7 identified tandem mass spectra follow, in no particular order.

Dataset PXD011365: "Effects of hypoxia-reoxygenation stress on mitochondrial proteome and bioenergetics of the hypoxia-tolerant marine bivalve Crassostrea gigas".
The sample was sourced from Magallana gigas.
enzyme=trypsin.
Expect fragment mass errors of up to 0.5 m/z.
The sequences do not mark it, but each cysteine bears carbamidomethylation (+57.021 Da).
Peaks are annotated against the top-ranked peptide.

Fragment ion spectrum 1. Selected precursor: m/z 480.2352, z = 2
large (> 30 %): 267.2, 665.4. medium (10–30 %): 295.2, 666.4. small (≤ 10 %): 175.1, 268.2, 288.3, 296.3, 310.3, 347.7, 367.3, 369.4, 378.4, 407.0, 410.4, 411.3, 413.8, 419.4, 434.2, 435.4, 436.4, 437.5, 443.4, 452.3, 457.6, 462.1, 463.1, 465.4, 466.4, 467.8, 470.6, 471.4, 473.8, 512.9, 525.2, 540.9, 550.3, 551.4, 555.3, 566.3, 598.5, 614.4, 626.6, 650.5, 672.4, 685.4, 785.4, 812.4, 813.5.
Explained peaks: y3 +FLR at 435.4, y4 +D at 550.3, y5 +D at 665.4, y6 +F at 812.4, b2 +FF at 295.2, b3 +D at 410.4, b4 +D at 525.2, a2 at 267.2, precursor-H2O(2+) at 471.4, b3+i at 411.3, y3+i at 436.4, y4+i at 551.4, y5+i at 666.4, y6+i at 813.5
Ranked matches:
- FFDDFLR [very high, 99%]
Residues the ladder does not order: F5-R7

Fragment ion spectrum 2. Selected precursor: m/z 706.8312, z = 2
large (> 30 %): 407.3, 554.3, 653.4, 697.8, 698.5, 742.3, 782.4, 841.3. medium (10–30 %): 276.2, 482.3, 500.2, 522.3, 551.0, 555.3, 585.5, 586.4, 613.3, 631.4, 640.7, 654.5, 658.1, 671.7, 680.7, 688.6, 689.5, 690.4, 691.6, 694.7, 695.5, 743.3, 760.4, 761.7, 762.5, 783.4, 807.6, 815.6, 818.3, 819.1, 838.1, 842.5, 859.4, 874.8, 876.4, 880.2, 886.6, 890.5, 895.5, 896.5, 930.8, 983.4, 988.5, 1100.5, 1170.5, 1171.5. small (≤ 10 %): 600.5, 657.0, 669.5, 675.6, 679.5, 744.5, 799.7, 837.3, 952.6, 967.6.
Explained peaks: y2 +TR at 276.2, y3 +M at 407.3, y4 +F at 554.3, y5 +V at 653.4, y6 +E at 782.4, y7 +I at 895.5, y9 +DC at 1170.5, b5 at 631.4, b6 +E at 760.4, b7 +V at 859.4, b4-H2O at 500.2, b5-H2O at 613.3, b6-H2O at 742.3, b8-H2O at 988.5, precursor-H2O(2+) at 697.8, y4+i at 555.3, y5+i at 654.5, b6-H2O+i at 743.3, y6+i at 783.4, y7+i at 896.5
Ranked matches:
- ELDCIEVFMTR [very high, 99%]
Species: Magallana gigas | Residues the ladder does not order: E1-L2, D3-C4, T10-R11

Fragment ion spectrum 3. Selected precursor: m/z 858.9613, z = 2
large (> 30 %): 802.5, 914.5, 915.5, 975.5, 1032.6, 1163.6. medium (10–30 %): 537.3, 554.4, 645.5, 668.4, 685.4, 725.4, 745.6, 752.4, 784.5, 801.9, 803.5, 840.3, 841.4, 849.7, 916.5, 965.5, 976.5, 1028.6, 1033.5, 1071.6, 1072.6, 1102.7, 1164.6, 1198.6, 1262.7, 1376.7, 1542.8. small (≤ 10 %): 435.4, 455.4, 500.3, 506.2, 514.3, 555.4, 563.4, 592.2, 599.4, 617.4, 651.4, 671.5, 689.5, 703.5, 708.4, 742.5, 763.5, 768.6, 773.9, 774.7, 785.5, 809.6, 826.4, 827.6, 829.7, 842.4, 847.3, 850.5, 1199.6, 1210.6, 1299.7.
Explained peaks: y3 +FIR at 435.4, y4 +Q at 563.4, y6 +SL at 763.5, y8 +PD at 975.5, y9 +G at 1032.6, y10 +M at 1163.6, y11 +V at 1262.7, y12 +N at 1376.7, y13(2+) +L at 745.6, y14(2+) +I at 801.9, b4 at 455.4, b5 +V at 554.4, b6 +M at 685.4, b7 +G at 742.5, b14 at 1542.8, b5-NH3 at 537.3, b6-NH3 at 668.4, b7-NH3 at 725.4, b5+i at 555.4, y8+i at 976.5, y9+i at 1033.5, y10+i at 1164.6
Ranked matches:
- NILNVMGPDSLQFIR [very high, 99%]
Residues the ladder does not order: P8-D9, S10-L11, F13-I14

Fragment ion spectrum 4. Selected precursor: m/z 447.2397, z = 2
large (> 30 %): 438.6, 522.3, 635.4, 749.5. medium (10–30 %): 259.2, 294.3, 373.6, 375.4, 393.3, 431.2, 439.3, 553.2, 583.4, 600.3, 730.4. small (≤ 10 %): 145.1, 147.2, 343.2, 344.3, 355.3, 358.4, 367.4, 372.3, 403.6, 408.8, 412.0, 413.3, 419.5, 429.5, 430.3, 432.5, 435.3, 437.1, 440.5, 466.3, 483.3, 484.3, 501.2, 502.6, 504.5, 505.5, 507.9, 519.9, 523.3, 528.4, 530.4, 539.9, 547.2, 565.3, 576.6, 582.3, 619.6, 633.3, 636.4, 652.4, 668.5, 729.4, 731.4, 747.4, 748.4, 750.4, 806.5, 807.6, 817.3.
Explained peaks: y1 +K at 147.2, y2 +F at 294.3, y3 +V at 393.3, y4 +E at 522.3, y5 +L at 635.4, y6 +N at 749.5, y6(2+) at 375.4, y7 +G at 806.5, b2 +SG at 145.1, b3 +N at 259.2, b4 +L at 372.3, b5 +E at 501.2, b6 +V at 600.3, b7 +F at 747.4, b4-NH3 at 355.3, b5-H2O at 483.3, b5-NH3 at 484.3, b6-H2O at 582.3, b6-NH3 at 583.4, b7-H2O at 729.4, b7-NH3 at 730.4, precursor-H2O(2+) at 438.6, y4+i at 523.3, y5+i at 636.4, b7+i at 748.4, y6+i at 750.4, y7+i at 807.6
Ranked matches:
- SGNLEVFK [very high, 99%]
Residues the ladder does not order: none

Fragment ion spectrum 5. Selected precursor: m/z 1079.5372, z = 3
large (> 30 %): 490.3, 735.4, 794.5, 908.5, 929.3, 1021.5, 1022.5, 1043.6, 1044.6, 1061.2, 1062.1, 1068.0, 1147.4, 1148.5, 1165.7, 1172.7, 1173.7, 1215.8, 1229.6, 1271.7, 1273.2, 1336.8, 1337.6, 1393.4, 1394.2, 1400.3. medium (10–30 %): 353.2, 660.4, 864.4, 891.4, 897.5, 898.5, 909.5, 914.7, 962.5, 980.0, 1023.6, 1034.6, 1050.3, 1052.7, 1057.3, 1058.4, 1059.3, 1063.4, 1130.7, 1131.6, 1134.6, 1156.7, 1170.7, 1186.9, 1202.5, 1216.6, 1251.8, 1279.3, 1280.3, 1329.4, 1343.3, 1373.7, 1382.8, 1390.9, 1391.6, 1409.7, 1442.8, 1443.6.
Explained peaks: y6 at 794.5, y7 +N at 908.5, y8 +L at 1021.5, y9 +L at 1134.6, y12 +SST at 1409.7, y19(2+) at 1062.1, y21(2+) +CG at 1170.7, b8 at 897.5, b9 +C at 1057.3, b14(2+) at 735.4, b16(2+) +EQ at 864.4, b17(2+) +T at 914.7, b24(2+) at 1279.3, b25(2+) +Q at 1343.3, y7-NH3 at 891.4, b26-H2O(2+) at 1390.9, y7+i at 909.5, y8+i at 1022.5
Ranked matches:
- DGDRLNLLCGNGALEQTSSTLLNNQIYTR [high, 90%]
Residues the ladder does not order: D1-L8, N11-L14, E15-Q16, S18-T20, I26-R29

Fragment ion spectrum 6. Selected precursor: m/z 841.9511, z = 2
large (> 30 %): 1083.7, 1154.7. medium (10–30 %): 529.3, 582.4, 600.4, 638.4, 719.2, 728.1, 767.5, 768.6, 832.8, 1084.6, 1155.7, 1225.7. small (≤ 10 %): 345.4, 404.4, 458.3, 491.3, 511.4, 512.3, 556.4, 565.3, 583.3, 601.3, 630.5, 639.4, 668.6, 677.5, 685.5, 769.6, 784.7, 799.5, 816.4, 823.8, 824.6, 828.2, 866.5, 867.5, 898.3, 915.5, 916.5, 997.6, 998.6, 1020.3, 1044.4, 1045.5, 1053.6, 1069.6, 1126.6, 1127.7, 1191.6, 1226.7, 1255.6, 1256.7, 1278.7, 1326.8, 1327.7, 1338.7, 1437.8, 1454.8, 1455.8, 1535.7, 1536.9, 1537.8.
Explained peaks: y3 +VVK at 345.4, y6 +GDI at 630.5, y10 at 1083.7, y11 +A at 1154.7, y12 +A at 1225.7, y13(2+) +Q at 677.5, y14 +T at 1454.8, y14(2+) at 728.1, b5 at 529.3, b6 +A at 600.4, b10 at 1053.6, b13 +GDI at 1338.7, b15 +VV at 1536.9, y5-NH3 at 556.4, y14-H2O(2+) at 719.2, b5-H2O at 511.4, b6-H2O at 582.4, precursor-H2O(2+) at 832.8, b6+i at 601.3, y10+i at 1084.6, y11+i at 1155.7, y12+i at 1226.7, y14+i at 1455.8, b15+i at 1537.8
Ranked matches:
- DLTQAAPNELGDIVVK [very high, 99%]
Residues the ladder does not order: D1-L2, P7-L10, G11-I13

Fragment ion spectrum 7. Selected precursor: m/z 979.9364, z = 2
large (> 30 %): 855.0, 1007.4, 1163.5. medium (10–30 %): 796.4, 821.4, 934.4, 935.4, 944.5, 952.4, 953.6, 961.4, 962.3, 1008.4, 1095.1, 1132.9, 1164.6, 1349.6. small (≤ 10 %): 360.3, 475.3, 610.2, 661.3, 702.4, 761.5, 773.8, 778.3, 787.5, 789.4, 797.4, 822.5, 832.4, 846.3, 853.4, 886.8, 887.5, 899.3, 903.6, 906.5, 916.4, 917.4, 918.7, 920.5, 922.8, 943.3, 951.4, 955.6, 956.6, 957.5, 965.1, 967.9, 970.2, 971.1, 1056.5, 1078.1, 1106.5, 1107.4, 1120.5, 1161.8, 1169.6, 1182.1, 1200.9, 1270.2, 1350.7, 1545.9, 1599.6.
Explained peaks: y3 +GQR at 360.3, y4 +D at 475.3, y6 +SV at 661.3, y7 +C at 821.4, y8 +V at 920.5, y9 +S at 1007.4, y10 +V at 1106.5, y11 +G at 1163.5, y12 +W at 1349.6, y15(2+) +PDF at 855.0, b5 at 610.2, b6 +W at 796.4, b7 +G at 853.4, b8 +V at 952.4, b14 at 1599.6, b6-H2O at 778.3, b8-H2O at 934.4, b8-NH3 at 935.4, b10-H2O at 1120.5, precursor-H2O(2+) at 971.1, b6+i at 797.4, y7+i at 822.5, b8+i at 953.6, y9+i at 1008.4, y11+i at 1164.6, y12+i at 1350.7
Ranked matches:
- YSPDFWGVSVCSVDGQR [very high, 99%]
Residues the ladder does not order: Y1-S2, P3-F5, S12-V13, G15-R17